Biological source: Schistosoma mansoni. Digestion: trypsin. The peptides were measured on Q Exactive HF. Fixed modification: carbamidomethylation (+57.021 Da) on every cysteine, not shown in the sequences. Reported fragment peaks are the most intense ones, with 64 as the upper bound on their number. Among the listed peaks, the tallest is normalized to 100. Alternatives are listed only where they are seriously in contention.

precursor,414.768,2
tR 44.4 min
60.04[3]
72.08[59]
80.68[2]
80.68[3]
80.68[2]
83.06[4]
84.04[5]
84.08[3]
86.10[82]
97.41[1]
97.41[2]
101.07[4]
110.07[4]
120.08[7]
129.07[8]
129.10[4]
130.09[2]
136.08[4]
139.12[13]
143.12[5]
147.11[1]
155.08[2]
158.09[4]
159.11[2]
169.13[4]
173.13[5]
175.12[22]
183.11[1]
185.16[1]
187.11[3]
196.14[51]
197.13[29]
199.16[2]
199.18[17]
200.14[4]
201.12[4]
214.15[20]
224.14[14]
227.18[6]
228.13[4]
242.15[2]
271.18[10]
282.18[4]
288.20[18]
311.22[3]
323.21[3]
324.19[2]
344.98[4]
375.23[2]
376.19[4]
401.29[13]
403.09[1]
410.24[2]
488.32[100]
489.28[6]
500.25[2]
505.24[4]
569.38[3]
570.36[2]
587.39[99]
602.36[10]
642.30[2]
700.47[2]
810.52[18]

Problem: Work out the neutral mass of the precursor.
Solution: Using (m/z − 1.00728) × 2, the mass is 827.521 Da.

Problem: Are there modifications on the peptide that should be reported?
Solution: Negative.

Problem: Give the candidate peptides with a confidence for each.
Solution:
- QIVSILR - confident

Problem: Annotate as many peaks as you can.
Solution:
- y4, 488.32
- y5, 587.39
- imm L/I, 86.10
- imm V, 72.08
- y1, 175.12
- a2, 214.15
- y2, 288.20
- int IL-CO, 199.18
- b2-H2O, 224.14
- y3, 401.29
- y2-NH3, 271.18
- int IL, 227.18
- int SI-CO, 173.13
- imm Q-NH3, 84.04
- int SI, 201.12
- a1, 101.07
- y1-NH3, 158.09
- y5-H2O, 569.38
- b3-H2O, 323.21
- imm S, 60.04
- int VS, 187.11
- b2, 242.15
- int VS-CO, 159.11
- b4-H2O, 410.24
- y6, 700.47
- b3-NH3, 324.19
- y5-NH3, 570.36
- int SI-H2O, 183.11